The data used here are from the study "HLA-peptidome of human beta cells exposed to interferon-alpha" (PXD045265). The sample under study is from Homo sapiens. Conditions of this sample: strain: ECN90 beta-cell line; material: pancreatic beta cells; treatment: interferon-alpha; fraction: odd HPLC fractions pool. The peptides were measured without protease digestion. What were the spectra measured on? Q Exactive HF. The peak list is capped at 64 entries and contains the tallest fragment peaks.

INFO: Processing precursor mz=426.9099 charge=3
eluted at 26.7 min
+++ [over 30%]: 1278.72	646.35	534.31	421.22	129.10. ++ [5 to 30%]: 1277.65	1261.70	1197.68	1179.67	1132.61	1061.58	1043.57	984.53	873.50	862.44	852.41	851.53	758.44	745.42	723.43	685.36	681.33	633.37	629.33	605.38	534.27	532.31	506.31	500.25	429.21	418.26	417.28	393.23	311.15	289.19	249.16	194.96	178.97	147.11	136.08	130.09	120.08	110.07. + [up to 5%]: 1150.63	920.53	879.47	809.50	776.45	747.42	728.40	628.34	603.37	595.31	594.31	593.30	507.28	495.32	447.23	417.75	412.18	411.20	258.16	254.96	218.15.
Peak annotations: y1+ at 147.11, y2+ at 218.15, y3+ at 289.19, y4+ at 417.28, y5+ at 532.31, y6+ at 646.35, y7+ at 745.42, b2+ at 258.16, b3+ at 421.22, b4+ at 534.31, b5+ at 633.37, b6+ at 747.42, b7+ at 862.44, b9+ at 1061.58, b10+ at 1132.61, y1-H2O+ at 129.10, y1-NH3+ at 130.09, y6-H2O+ at 628.34, y6-NH3+ at 629.33, y7-NH3+ at 728.40, b9-H2O+ at 1043.57, a3+ at 393.23, a4+ at 506.31, a5+ at 605.38, precursor+ at 1278.72, NDKA internal at 429.21, immonium Y at 136.08
Potential peptides: {"RTYLVNDKAAK": "99%"}
Modifications: none
Formula: C56H95N17O17
Calculated monoisotopic mass: 1277.7092 Da
Precursor error: -1.0 ppm
Backbone bonds with an ion: 9 of 10
Source protein: Proton-coupled zinc antiporter SLC30A8 (SLC30A8, Q8IWU4)
Location: 6-16
Organism: Homo sapiens
Measured neutral mass: 1277.708 Da